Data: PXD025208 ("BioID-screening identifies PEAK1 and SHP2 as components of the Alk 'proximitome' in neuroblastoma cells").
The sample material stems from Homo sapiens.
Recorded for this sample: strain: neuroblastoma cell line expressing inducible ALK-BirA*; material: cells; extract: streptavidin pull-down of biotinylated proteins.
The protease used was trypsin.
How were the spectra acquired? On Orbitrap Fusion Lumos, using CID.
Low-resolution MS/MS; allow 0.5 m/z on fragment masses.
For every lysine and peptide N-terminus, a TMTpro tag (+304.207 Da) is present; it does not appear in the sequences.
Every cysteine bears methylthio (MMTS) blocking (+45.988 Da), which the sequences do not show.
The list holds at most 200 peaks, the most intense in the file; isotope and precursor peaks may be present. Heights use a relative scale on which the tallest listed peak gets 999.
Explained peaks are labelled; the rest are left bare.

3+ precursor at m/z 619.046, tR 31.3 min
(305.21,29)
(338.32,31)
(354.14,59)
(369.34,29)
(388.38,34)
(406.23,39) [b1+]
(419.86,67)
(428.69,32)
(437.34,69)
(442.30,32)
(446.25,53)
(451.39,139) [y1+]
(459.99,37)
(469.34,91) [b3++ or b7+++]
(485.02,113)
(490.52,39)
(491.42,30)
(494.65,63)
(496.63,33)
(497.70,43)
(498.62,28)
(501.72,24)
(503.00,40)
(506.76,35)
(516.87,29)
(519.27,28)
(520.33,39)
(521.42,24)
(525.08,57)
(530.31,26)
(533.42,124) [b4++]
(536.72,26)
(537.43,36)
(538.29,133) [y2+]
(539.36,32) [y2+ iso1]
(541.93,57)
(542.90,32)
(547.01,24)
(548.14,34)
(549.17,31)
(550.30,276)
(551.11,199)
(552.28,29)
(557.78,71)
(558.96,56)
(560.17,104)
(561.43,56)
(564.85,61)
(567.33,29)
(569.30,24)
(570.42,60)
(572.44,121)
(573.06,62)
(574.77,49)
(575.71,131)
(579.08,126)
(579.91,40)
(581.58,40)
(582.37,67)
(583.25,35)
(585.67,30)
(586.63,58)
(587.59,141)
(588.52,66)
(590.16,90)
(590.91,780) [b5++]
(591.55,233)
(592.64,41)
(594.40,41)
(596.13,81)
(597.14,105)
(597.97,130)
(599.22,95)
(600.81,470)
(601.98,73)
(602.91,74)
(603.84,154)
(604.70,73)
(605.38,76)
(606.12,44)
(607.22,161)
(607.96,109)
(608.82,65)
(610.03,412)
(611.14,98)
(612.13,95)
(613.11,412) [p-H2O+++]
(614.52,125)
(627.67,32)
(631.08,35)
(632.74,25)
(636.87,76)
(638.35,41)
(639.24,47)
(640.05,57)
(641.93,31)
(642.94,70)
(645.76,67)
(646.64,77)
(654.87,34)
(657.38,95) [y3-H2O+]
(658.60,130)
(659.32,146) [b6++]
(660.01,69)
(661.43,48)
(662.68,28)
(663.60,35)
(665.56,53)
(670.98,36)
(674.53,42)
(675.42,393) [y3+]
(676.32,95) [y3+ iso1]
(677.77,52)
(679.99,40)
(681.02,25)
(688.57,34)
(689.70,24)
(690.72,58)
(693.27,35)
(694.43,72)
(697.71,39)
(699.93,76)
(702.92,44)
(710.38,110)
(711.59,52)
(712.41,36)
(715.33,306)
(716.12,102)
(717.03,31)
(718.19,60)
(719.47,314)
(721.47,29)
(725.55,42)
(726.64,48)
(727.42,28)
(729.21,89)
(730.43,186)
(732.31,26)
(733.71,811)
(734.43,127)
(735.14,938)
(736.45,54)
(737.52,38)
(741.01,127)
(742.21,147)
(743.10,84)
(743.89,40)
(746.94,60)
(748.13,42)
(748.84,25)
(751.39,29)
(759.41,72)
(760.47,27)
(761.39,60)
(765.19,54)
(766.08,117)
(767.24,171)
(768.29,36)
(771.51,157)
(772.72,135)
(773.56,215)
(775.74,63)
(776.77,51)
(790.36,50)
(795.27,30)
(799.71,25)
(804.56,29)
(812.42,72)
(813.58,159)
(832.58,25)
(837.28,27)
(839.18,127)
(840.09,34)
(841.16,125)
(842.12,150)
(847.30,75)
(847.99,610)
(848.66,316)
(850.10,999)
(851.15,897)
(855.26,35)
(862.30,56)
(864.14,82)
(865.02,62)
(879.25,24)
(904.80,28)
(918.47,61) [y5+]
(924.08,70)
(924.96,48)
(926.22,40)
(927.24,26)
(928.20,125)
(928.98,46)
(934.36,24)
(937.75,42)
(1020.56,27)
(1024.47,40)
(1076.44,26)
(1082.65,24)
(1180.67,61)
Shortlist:
  TKVQDHSK, highly likely, 90%
Mods: only the fixed ones
Monoisotopic mass: 1854.1145 Da
Matched intensity: 13%
From protein: Nuclear mitotic apparatus protein 1 (NUMA1, Q14980)
Location: 1197-1204
Species: Homo sapiens